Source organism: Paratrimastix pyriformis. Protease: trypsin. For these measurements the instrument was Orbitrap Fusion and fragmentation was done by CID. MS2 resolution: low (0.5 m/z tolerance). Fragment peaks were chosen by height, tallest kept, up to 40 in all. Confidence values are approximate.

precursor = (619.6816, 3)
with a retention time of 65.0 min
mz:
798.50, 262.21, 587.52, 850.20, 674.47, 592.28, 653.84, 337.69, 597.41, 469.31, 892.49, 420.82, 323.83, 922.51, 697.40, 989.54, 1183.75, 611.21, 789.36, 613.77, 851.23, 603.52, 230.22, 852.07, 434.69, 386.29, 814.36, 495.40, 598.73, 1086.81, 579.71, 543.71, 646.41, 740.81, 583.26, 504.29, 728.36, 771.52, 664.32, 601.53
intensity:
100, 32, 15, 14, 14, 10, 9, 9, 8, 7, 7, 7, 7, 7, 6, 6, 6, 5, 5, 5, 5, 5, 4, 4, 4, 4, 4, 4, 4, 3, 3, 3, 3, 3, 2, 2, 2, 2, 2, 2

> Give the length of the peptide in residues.
13 residues in total.

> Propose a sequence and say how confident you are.
(tmt)-SK(tmt)PPPPMLSSDSR
Posterior probability: 99%

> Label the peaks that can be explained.
262.21 (y2); 323.83 (y6-H2O^2); 337.69 (b2^2); 386.29 (b3^2); 495.40 (y9^2); 592.28 (y11^2); 597.41 (b7^2); 653.84 (b8^2); 664.32 (y6); 674.47 (b2); 697.40 (b9^2); 771.52 (b3); 798.50 (b11^2); 892.49 (y8); 989.54 (y9); 1183.75 (y11)

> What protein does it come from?
Uncharacterized protein (PAPYR_39, A0ABQ8UW90), residues 26 to 38.